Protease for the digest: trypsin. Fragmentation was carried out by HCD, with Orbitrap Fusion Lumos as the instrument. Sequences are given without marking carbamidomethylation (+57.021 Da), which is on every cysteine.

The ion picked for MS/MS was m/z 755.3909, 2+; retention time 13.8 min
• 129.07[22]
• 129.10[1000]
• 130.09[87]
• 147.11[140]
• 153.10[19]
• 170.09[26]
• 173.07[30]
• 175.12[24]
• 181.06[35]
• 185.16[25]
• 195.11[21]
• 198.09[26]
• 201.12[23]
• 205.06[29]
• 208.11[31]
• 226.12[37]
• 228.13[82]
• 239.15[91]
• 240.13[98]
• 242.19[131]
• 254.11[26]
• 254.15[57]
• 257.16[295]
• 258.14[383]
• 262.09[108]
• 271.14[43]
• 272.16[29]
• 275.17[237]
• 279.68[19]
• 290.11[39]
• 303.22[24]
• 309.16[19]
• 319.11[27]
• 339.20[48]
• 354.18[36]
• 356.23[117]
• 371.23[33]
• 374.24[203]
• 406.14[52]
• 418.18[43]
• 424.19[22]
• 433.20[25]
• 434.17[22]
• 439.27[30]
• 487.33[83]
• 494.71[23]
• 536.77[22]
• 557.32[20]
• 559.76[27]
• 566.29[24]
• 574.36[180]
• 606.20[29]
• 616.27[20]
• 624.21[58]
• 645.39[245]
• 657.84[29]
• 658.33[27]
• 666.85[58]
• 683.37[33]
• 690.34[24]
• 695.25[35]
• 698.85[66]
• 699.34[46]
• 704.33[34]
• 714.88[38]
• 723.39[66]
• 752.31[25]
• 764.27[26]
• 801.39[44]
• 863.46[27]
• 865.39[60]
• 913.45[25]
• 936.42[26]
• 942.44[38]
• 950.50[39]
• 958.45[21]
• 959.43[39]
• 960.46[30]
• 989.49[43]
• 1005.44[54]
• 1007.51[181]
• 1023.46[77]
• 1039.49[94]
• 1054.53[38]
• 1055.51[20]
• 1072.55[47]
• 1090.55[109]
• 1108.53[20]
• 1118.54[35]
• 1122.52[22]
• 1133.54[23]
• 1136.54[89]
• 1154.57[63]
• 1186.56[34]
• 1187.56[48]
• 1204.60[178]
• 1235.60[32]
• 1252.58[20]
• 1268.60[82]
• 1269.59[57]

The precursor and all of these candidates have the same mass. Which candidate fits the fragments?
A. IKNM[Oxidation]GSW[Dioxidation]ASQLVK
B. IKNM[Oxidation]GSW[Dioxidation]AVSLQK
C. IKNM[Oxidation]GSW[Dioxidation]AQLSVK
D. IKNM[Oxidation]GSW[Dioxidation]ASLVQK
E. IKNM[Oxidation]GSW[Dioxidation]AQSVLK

The answer is D, IKNM[Oxidation]GSW[Dioxidation]ASLVQK. The b and y ion matches total 15 for A, 16 for B, 13 for C, 19 for D and 13 for E.

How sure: 0.90
Explained peaks: {"y(1)-H2O+": 129.10, "y(1)-NH3+": 130.09, "y(1)+": 147.11, "int SL": 201.12, "int M[Oxidation]G": 205.06, "int VQ": 228.13, "b(2)+": 242.19, "int ASL-H2O": 254.15, "y(2)-H2O+": 257.16, "y(2)-NH3+": 258.14, "int NM[Oxidation]": 262.09, "int ASL": 272.16, "y(2)+": 275.17, "int W[Dioxidation]A": 290.11, "int NM[Oxidation]G": 319.11, "b(3)-NH3+": 339.20, "b(3)+": 356.23, "int ASLV": 371.23, "y(3)+": 374.24, "int NM[Oxidation]GS": 406.14, "b(7)-H2O++": 424.19, "b(7)++": 433.20, "int GSW[Dioxidation]A": 434.17, "b(4)-CH4SO+": 439.27, "y(4)+": 487.33, "y(5)+": 574.36, "y(6)+": 645.39, "y(12)-CH4SO++": 666.85, "y(12)-NH3++": 690.34, "y(12)++": 698.85, "precursor-CH4SO++": 723.39, "b(7)-CH4SO+": 801.39, "y(7)+": 863.46, "b(7)+": 865.39, "b(8)+": 936.42, "y(8)+": 950.50, "b(9)-H2O+": 1005.44, "y(9)+": 1007.51, "b(9)+": 1023.46, "b(10)-CH4SO+": 1072.55, "y(10)-CH4SO+": 1090.55, "b(10)-H2O+": 1118.54, "b(10)+": 1136.54, "y(11)-CH4SO+": 1204.60, "b(11)+": 1235.60, "y(11)+": 1268.60}